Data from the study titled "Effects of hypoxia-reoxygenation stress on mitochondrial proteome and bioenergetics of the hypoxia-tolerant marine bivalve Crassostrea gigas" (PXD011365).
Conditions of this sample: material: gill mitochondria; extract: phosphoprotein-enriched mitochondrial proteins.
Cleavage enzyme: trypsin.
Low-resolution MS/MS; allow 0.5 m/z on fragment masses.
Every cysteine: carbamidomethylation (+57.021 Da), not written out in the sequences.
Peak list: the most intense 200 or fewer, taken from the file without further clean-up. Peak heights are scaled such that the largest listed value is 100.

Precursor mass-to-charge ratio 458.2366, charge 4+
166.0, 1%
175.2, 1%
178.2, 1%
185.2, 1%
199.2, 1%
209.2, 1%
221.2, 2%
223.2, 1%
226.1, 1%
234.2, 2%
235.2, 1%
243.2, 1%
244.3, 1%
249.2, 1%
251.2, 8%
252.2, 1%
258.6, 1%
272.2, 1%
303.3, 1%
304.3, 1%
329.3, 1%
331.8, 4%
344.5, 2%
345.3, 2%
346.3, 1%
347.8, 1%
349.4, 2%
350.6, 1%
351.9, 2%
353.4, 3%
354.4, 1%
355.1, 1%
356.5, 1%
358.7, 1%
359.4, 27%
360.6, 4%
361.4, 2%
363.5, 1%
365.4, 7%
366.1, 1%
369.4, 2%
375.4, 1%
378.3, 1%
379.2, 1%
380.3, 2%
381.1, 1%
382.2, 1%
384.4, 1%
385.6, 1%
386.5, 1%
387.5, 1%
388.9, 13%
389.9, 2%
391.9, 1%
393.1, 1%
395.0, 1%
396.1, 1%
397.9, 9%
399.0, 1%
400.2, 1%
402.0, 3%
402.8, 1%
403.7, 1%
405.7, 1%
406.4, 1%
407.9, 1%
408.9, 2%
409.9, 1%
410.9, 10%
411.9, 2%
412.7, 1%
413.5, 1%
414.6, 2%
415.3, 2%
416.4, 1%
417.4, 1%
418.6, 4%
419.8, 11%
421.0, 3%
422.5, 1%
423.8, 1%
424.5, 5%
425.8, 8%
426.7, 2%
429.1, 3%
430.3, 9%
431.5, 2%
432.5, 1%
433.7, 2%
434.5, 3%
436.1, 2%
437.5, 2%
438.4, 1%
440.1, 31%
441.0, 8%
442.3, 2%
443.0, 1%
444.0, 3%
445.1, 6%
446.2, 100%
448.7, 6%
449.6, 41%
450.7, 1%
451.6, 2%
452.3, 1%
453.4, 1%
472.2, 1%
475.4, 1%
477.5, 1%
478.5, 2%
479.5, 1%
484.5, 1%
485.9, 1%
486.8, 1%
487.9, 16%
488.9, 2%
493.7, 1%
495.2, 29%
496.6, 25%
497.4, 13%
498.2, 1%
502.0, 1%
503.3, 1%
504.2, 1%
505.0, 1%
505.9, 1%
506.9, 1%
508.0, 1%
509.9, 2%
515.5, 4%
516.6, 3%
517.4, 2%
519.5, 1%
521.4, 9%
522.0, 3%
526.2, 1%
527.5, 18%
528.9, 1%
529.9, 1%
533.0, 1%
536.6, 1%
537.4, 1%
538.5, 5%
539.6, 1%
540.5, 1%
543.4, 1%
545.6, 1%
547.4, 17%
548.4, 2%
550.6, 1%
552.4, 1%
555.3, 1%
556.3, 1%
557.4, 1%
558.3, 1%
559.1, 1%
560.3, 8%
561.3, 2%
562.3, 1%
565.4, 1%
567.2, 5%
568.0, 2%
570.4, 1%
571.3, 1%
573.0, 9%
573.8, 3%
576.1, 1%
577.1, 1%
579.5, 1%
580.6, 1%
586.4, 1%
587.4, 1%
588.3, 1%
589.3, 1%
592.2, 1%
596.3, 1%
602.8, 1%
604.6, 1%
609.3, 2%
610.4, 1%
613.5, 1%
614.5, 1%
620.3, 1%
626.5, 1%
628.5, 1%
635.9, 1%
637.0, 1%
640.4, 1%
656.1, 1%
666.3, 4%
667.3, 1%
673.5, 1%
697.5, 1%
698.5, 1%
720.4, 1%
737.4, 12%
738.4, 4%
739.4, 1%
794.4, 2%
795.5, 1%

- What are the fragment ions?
  560.3 y5, 397.9 y7++, 496.6 y9++, 547.4 y10++, 446.2 y12+++, 527.5 y14+++, 573.0 y15+++, 251.2 b2, 380.3 b3, 495.2 b4, 737.4 b6, 419.8 b7++, 487.9 y9-H2O++, 440.1 y12-H2O+++ or y8-NH3++, 561.3 y5 isotope, 738.4 b6 isotope

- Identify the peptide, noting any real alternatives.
  LHEDNKTPTPHGSLQR - very strong

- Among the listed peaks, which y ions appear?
  y5, y7, y9, y10, y12, y14 and y15.

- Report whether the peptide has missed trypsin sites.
  missed=1; after K6.